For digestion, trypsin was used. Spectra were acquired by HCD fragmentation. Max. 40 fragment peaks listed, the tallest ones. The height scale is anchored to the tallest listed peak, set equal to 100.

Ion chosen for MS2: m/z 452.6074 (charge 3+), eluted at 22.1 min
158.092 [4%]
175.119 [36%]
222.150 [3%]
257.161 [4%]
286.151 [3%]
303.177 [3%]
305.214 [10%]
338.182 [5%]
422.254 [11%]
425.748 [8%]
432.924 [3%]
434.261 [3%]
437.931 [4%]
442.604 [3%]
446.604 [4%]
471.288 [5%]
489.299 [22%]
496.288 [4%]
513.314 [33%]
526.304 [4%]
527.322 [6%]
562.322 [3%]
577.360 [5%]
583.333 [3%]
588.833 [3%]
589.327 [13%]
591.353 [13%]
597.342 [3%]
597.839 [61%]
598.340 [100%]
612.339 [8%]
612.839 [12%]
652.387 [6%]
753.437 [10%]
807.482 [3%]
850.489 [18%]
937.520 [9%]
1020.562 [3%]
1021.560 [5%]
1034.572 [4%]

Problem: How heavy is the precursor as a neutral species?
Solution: Neutral mass = 3 × (m/z − 1.00728) = 1354.800 Da.

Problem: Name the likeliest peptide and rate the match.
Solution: [+304.2071]-PSPTRPLQR, probability 99%

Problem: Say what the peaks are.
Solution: y1-NH3 (158.092), y1 (175.119), y4²⁺ (257.161), y2-NH3 (286.151), y2 (303.177), tag ion (305.214), b5²⁺ (422.254), y7-NH3²⁺ (425.748), y7²⁺ (434.261), precursor-H2O³⁺ (446.604), b2-H2O (471.288), b2 (489.299), y4-NH3 (496.288), y4 (513.314), b7²⁺ (527.322), b8²⁺ (591.353), y5-NH3 (652.387), y6-NH3 (753.437), y7-NH3 (850.489), y8-NH3 (937.520)

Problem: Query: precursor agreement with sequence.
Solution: The calculated m/z is 452.6075, so the error is -0.1 ppm.